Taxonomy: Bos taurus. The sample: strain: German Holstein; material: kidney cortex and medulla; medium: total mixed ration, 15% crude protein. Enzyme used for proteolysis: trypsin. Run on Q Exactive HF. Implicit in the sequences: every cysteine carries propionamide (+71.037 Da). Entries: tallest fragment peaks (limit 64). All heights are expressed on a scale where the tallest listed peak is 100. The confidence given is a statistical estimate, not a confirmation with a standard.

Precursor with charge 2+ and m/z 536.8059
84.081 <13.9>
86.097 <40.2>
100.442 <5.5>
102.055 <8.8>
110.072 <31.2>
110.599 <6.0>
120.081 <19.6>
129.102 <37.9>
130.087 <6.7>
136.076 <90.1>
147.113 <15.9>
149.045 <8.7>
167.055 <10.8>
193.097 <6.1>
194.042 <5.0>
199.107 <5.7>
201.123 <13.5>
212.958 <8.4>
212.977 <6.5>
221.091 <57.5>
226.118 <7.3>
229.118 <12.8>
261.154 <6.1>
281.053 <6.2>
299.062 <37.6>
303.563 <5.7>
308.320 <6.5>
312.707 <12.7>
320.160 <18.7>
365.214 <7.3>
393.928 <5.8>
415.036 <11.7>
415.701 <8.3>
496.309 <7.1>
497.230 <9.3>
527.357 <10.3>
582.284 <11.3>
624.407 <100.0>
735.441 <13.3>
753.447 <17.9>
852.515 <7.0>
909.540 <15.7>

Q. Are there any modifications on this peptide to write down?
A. No modifications to list.

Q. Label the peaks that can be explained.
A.
147.113	y1
527.357	y5
624.407	y6
312.707	y6++
753.447	y7
852.515	y8
909.540	y9
221.091	b2
320.160	b3
129.102	y1-H2O
130.087	y1-NH3
735.441	y7-H2O
193.097	a2
201.123	internal-VE-CO
229.118	internal-VE
84.081	immonium K-NH3
86.097	immonium L/I
102.055	immonium E
136.076	immonium Y

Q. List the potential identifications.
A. YGVEPPGLIK
Est. probability: 99%
Other possibilities: none

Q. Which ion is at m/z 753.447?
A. At m/z 753.447 the ion is y7, which denotes the last 7 residues (EPPGLIK), charge 1+.

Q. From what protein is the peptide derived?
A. Growth arrest specific 2 (GAS2, A0AAA9TM87), residues 159 to 168.

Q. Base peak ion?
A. What appears at m/z 624.407 is y6, namely the last 6 residues (PPGLIK), charge 1+.

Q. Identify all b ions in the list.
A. b2 and b3.